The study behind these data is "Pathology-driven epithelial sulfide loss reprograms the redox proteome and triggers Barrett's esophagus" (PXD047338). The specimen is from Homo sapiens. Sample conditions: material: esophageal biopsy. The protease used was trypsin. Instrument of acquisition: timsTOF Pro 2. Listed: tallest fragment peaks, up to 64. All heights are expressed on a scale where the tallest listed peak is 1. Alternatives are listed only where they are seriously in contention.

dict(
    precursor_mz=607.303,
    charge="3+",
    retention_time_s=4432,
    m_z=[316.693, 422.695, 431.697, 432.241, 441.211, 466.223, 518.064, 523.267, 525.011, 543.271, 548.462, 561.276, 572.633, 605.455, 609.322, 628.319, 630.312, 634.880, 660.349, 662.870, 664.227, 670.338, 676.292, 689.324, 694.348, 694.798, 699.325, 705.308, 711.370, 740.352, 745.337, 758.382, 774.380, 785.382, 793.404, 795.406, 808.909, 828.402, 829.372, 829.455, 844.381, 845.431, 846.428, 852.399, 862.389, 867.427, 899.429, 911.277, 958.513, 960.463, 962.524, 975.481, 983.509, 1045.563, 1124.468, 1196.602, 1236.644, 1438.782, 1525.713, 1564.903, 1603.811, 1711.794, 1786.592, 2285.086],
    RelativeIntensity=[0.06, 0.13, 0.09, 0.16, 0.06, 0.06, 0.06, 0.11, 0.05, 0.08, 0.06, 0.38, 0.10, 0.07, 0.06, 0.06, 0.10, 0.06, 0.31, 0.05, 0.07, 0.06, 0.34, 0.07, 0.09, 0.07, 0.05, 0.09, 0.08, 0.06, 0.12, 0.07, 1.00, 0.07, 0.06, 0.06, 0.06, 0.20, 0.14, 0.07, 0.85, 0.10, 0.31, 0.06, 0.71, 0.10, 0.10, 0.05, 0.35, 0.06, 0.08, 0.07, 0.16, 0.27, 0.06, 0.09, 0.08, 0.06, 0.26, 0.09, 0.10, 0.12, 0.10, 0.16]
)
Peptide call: M(+15.99)KGEVDVSLANVEGDLK (prob. 99%)
Formula: C76H130N20O29S
Calculated mass: 1818.9033 Da
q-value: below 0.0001
Protein match: Neuroblast differentiation-associated protein AHNAK (AHNAK, Q09666)
Species: Homo sapiens
Precursor neutral mass: 1818.887 Da
Order taken from the database: M1-V5, G14-K17
What each peak is: 422.70: b8-18^2, 431.70: b8^2, 432.24: y4, 523.27: y10^2, 543.27: y5-18, 561.28: b5, 630.31: b12^2, 660.35: y6, 676.29: b6, 774.38: y7, 828.40: y8-17, 844.38: b8-18, 845.43: y8, 862.39: b8, 958.51: y9, 975.48: b9, 1045.56: y10